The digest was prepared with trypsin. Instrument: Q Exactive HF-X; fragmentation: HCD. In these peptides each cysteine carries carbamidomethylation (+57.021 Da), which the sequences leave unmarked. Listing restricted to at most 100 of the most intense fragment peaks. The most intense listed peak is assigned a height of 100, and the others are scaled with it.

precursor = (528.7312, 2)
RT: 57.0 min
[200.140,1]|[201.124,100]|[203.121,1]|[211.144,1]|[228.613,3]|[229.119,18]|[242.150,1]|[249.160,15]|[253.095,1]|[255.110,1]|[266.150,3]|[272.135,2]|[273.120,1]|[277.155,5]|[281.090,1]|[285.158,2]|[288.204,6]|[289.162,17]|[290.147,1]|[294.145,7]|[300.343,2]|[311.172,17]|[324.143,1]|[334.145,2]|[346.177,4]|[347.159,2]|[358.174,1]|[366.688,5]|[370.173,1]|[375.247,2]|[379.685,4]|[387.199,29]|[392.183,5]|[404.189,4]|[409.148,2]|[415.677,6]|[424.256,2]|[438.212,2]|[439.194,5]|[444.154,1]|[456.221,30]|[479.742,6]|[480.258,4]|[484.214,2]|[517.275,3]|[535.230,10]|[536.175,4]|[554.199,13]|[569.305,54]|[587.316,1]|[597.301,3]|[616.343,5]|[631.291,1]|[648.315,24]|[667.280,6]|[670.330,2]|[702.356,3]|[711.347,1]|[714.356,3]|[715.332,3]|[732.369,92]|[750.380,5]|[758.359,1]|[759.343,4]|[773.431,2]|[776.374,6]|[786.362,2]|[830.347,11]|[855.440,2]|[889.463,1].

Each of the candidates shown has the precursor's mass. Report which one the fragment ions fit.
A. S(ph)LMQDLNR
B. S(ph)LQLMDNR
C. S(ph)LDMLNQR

Choose B, S(ph)LQLMDNR.

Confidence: near certain, 99%
Explained peaks: y2 289.162, y3 404.189, y4 535.230, y5 648.315, y6 776.374, y7 889.463, b2 281.090, b3 409.148, y2-NH3 272.135, y5-NH3 631.291, y6-H2O 758.359, y6-NH3 759.343, y6-H2O^2+ 379.685, b3-H3PO4 311.172, b4-H3PO4 424.256, b6-H3PO4 670.330, a2 253.095, prec-H3PO4^2+ 479.742